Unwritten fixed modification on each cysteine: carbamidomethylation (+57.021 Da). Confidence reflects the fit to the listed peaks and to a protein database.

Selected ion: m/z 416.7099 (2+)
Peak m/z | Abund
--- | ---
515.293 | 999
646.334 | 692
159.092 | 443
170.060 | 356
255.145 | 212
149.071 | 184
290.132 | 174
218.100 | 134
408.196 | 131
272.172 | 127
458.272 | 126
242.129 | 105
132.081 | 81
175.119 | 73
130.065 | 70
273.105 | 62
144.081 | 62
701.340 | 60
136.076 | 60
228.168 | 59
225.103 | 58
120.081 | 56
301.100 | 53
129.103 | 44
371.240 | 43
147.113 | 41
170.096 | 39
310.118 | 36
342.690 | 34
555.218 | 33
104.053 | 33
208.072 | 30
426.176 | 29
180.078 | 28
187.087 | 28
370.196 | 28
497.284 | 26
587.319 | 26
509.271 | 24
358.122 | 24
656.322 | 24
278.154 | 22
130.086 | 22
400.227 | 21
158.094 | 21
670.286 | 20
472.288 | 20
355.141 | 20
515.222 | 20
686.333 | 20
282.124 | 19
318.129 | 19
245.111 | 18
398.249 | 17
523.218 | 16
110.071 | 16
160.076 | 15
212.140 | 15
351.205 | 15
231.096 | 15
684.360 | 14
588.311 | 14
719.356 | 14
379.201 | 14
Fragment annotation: 175.119: y1 +R; 272.172: y2 +P; 371.240: y3 +V; 458.272: y4 +S; 515.293: y5 +G; 646.334: y6 +M; 318.129: b2 +WM; 158.094: y1-17; 255.145: y2-17; 497.284: y5-18; 290.132: a2; 408.196: precursor-17(2+); 104.053: imm. M; 159.092: imm. W
Top candidate: WMGSVPR - 99%
Mods: none
Monoisotopic mass: 831.4061 Da
Share of listed intensity explained: 58%
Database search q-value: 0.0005
Organism: Equus caballus

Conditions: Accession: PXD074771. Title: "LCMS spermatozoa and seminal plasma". This one is from Equus caballus. Experimental condition: material: seminal plasma. The proteins were cleaved with trypsin. Spectra were acquired by HCD fragmentation; the instrument was Q Exactive HF.